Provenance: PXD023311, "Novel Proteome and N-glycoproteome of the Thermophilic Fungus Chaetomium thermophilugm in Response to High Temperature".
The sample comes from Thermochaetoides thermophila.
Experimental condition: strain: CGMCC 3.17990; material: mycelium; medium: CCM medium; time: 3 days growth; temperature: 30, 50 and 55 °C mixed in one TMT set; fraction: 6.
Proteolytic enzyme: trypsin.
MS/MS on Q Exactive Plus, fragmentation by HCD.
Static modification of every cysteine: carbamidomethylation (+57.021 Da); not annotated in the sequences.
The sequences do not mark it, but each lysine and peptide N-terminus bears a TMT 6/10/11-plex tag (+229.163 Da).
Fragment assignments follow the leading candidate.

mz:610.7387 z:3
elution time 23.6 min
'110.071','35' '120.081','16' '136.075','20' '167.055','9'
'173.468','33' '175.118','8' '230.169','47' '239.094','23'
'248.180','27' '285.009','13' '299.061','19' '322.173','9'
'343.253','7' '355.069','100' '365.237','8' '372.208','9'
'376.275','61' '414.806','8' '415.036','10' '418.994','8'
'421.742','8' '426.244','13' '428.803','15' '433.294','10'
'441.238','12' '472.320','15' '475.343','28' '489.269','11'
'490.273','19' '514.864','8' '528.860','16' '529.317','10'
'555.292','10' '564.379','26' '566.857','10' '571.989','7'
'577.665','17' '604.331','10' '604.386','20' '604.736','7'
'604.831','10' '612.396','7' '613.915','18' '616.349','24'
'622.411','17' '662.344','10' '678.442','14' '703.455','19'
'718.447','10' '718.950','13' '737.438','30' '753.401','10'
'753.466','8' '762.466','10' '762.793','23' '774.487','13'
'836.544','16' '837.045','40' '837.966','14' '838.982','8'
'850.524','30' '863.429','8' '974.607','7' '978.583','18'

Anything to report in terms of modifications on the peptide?
No, none.

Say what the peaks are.
376.275 y1+ +K
475.343 y2+ +V
604.386 y3+ +E
703.455 y4+ +V
774.487 y5+ +A
974.607 y7+ +SL
343.253 b1+ +L
428.803 b4++ +KGV
472.320 b5++ +S
528.860 b6++ +L
564.379 b7++ +A
613.915 b8++ +V
678.442 b9++ +E
604.736 precursor-H2O+++
230.169 tag ion

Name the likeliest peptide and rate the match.
LKGVSLAVEVK
Certainty: almost certain

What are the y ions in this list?
y1, y2, y3, y4, y5 and y7.

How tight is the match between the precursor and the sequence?
Referenced to the computed m/z of 610.7392, the error is -0.9 ppm.

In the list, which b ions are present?
b1, b4, b5, b6, b7, b8 and b9.

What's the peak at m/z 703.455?
The signal at m/z 703.455 is annotated y4+: the last 4 residues (VEVK), charge 1+.